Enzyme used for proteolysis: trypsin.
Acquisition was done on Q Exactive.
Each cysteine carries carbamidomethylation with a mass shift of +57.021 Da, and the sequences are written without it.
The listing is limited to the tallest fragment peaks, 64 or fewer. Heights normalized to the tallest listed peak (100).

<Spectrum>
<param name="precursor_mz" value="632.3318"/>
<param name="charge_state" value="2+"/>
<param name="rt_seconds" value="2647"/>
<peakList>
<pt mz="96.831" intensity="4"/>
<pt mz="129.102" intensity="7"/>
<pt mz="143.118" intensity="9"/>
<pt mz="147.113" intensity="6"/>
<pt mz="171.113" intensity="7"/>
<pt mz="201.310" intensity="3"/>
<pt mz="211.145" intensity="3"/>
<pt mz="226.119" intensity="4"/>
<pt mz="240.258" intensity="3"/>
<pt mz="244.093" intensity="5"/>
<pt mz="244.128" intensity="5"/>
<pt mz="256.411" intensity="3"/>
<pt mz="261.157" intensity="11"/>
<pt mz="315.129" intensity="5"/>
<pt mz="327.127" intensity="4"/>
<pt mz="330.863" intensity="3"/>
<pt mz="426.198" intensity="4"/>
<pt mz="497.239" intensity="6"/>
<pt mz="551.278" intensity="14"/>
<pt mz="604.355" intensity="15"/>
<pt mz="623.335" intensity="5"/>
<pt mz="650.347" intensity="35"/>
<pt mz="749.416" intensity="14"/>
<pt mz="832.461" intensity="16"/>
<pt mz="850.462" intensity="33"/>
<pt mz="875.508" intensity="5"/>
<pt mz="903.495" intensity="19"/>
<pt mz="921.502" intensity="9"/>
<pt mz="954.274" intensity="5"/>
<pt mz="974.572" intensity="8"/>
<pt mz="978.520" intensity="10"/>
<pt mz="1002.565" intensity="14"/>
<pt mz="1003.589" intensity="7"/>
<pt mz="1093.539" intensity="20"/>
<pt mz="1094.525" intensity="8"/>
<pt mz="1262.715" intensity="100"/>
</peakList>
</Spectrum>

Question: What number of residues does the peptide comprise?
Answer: 13 residues.

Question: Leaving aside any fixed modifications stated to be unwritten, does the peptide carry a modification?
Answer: No, there is none to report.

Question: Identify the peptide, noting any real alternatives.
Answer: VADGATVVSTSTR (0.99)

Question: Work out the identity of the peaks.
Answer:
  143.118 a2
  171.113 b2
  244.093 int ADG
  315.129 int ADGA
  497.239 b6-H2O
  551.278 y5
  650.347 y6
  749.416 y7
  850.462 y8
  903.495 y9-H2O
  921.502 y9
  978.520 y10
  1093.539 y11

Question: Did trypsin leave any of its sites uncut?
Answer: None.

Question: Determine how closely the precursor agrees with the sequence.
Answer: m/z calculated: 632.3306. Resulting error: +1.9 ppm.

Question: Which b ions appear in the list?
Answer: b2.